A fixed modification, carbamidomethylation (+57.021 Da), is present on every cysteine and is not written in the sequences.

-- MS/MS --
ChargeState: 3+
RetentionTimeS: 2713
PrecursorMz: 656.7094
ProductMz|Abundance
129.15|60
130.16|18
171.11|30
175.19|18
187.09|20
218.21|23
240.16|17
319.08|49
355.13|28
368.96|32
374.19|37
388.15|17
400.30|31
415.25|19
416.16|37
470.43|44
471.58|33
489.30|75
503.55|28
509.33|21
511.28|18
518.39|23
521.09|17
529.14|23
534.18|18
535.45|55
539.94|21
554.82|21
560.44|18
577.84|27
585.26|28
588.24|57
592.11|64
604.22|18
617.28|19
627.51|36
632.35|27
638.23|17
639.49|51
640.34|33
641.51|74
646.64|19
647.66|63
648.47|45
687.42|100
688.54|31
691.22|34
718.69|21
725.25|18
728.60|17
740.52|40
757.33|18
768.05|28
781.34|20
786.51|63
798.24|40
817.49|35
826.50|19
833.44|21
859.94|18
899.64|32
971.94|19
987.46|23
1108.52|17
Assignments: 218.21 y2, 374.19 y4, 489.30 y5, 588.24 y6, 687.42 y7, 786.51 y8, 899.64 y9, 355.13 b3, 470.43 b4, 535.45 b10^2, 592.11 b11^2, 641.51 b12^2, 691.22 b13^2, 740.52 b14^2, 798.24 b15^2, 826.50 b16^2, 129.15 y1-H2O, 509.33 b5-H2O, 632.35 b12-H2O^2, 171.11 a2, 688.54 y7 iso1
Shortlist:
  VVRDGLKGDELVVVN(+0.98)GVAK [almost certain]
Molecular formula: C86H150N24O28
Calculated mass: 1967.1051 Da
Matched intensity: 47%
Backbone bonds with an ion: 10 of 18
Precursor neutral mass: 1967.106 Da

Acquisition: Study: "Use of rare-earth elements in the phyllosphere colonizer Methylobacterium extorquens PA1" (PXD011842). The sample is from Methylorubrum extorquens PA1. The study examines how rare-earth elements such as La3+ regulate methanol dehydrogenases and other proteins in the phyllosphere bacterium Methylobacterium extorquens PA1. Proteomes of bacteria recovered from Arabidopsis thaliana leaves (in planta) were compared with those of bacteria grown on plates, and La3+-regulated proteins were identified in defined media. Recorded for this sample: strain: PA1; material: bacterial cells; setting: in planta (Arabidopsis thaliana phyllosphere). The protease used was trypsin. Setup: Orbitrap Fusion, HCD. Fragment masses are of low resolution, good to about 0.5 m/z.